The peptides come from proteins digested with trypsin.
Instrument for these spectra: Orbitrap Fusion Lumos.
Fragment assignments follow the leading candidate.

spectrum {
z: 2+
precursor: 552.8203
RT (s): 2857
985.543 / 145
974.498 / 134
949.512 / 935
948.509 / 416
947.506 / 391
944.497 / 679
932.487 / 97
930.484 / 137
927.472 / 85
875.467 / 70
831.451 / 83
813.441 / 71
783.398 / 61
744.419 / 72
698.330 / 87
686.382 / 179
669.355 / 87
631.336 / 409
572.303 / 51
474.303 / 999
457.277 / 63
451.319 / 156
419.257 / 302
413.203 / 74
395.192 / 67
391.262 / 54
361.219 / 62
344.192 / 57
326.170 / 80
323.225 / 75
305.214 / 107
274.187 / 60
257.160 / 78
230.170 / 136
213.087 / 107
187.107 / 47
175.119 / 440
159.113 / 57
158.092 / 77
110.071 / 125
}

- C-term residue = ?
  Arginine, i.e. R.

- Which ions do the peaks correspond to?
  - 158.092: y_1-NH3
- 159.113: int(SV-CO)
- 175.119: y_1
- 187.107: int(SV)
- 213.087: int(PD)
- 257.160: y_2-NH3
- 274.187: y_2
- 305.214: intact tag
- 326.170: int(PDL)
- 344.192: y_3-NH3
- 361.219: y_3
- 391.262: a_1
- 413.203: int(PDLS)
- 419.257: b_1
- 457.277: y_4-NH3
- 474.303: y_4
- 572.303: y_5-NH3
- 631.336: b_3
- 669.355: y_6-NH3
- 686.382: y_6
- 744.419: b_4
- 813.441: b_5-H2O
- 831.451: b_5

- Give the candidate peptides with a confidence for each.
  * (+304.21)-NPDLSVR	very high, 99%

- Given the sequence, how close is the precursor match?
  Calculation gives m/z 552.8203, hence an error of +0.1 ppm.